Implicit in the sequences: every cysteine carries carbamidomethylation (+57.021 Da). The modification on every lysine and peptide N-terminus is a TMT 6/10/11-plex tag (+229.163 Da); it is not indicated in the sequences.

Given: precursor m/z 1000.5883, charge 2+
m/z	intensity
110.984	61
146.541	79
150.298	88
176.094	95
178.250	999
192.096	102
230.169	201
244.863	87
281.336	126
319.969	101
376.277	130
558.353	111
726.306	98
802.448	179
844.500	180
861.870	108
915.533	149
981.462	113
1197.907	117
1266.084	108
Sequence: SSGVLEILQPEEIK
Conf.: 90%
Elemental formula: C84[13C]8H156N18[15N]2O28; Calculated monoisotopic mass: 1999.1607 Da; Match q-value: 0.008; Source protein: Ephexin-1 (NGEF, Q8N5V2); Protein's organism: Homo sapiens; Measured neutral mass: 1999.162 Da
Peak assignments: 376.277 = y1 | 844.500 = y5 | 802.448 = b6 | 915.533 = b7 | 230.169 = intact tag

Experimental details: The sample comes from Homo sapiens. Sample details: material: secretome (cell culture supernatant). The protease used was trypsin. Spectra from Q Exactive.